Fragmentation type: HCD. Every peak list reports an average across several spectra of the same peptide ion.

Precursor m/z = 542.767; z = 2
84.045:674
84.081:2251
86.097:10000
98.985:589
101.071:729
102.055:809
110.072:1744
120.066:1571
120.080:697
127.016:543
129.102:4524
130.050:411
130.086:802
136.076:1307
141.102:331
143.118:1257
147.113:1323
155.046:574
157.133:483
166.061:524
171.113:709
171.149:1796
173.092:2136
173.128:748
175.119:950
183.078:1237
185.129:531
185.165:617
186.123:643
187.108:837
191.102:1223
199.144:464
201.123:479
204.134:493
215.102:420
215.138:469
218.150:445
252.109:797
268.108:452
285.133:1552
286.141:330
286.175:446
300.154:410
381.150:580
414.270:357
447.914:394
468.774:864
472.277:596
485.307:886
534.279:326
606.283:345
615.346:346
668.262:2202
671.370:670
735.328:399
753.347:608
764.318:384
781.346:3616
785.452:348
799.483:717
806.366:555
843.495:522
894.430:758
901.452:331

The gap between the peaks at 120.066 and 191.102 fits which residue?
The gap equals 71.036 and corresponds to alanine (A), which has a residue mass of 71.037.

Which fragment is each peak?
120.066	y_1
191.102	y_2
252.109	b_2
381.150	b_3
668.262	b_6
781.346	b_7
894.430	b_8
102.055	y_1-18
173.092	y_2-18
286.175	y_3-18
764.318	b_7-17
753.347	a_7
157.133	int(LA-28)
185.129	int(LA)
300.154	int(GEL)
84.045	imm(E-18)
86.097	imm(L/I)
110.072	imm(H)

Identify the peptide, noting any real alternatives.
{"NHETGELLAT": 0.99}

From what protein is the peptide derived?
Aconitate hydratase B (acnB, P36683), residues 318 to 327.

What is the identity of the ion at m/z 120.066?
The peak at m/z 120.066 belongs to y_1, i.e. the last residue (T), charge 1+.

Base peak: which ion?
m/z 86.097 represents imm(L/I), namely the immonium ion of leucine or isoleucine.

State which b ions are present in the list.
b2, b3, b6, b7 and b8.